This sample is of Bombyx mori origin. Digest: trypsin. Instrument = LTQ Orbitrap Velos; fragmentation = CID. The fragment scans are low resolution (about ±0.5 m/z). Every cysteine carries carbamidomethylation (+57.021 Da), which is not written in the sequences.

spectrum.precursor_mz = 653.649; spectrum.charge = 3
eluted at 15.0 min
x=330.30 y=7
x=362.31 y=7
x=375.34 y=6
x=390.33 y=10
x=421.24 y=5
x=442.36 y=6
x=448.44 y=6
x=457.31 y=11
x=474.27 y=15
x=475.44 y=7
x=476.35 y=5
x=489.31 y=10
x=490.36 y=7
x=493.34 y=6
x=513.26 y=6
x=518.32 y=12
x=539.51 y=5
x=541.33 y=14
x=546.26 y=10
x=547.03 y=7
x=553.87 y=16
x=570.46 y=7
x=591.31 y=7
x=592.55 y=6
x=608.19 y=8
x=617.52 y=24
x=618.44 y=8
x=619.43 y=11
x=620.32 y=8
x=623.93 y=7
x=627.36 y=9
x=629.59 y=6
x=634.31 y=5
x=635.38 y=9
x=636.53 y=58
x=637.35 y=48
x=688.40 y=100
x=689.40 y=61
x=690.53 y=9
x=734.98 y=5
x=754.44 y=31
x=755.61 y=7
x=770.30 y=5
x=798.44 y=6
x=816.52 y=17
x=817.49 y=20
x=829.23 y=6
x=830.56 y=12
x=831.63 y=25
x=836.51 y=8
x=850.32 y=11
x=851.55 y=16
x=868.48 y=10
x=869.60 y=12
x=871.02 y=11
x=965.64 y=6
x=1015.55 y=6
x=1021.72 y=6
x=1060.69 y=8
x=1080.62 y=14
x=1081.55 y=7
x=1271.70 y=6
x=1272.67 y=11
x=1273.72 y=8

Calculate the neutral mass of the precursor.
1957.925 Da, which is the difference m/z − 1.00728 multiplied by 3.

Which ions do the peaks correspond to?
375.34,y_3
421.24,b_4
474.27,b_5-H2O
546.26,y_9++
591.31,y_5
627.36,b_11-H2O++ or a_6
636.53,b_11++
688.40,y_6
754.44,b_7
755.61,b_7 isotope
798.44,y_7-H2O
816.52,y_7
851.55,y_14++
868.48,b_8
871.02,y_15-H2O++
1015.55,b_9
1271.70,b_11

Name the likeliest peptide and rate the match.
SLGYAYVNFQQPTDAER - almost certain